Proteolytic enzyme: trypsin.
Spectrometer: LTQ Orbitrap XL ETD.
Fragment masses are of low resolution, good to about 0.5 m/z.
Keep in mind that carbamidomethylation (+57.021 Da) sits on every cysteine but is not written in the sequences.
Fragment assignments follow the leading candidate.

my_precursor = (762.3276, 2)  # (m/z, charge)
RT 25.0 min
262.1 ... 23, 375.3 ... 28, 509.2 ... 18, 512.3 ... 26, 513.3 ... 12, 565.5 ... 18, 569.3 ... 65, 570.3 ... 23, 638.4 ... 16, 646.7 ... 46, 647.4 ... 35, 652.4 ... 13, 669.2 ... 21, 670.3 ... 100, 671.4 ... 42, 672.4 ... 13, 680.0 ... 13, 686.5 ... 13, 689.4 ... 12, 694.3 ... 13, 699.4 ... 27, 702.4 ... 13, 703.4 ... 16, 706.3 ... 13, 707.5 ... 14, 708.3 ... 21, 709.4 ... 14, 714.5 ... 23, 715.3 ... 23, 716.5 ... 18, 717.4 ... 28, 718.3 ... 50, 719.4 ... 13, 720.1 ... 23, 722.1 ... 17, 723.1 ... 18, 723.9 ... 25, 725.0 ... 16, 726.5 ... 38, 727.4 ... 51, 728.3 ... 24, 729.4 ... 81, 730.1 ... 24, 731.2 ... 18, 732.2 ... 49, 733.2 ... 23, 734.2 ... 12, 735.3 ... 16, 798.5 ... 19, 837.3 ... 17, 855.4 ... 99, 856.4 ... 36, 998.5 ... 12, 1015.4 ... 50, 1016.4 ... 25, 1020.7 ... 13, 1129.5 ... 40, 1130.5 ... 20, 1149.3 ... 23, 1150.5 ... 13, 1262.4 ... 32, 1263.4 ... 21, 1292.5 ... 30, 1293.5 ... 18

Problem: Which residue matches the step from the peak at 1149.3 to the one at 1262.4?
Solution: Subtraction gives 113.1, which matches the residue mass of leucine or isoleucine (L/I) (113.1).

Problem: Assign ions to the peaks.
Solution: {"y2": 262.1, "y3": 375.3, "y4": 512.3, "y5": 569.3, "y6": 670.3, "y7": 798.5, "y8": 855.4, "y9": 1015.4, "y10": 1129.5, "y10²⁺": 565.5, "y11": 1292.5, "y11²⁺": 646.7, "b4": 509.2, "b5": 669.2, "b10": 1149.3, "b11": 1262.4, "y4 13C": 513.3, "y5 13C": 570.3, "y6 13C": 671.4, "y8 13C": 856.4, "y9 13C": 1016.4, "y10 13C": 1130.5, "b10 13C": 1150.5, "b11 13C": 1263.4, "y11 13C": 1293.5}

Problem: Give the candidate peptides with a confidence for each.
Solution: ACYNCGQTGHISR - 99%

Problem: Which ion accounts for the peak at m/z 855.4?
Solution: Ion y8 is the peak at m/z 855.4: the last 8 residues (GQTGHISR), charge 1+.

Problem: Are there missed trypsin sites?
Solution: Zero.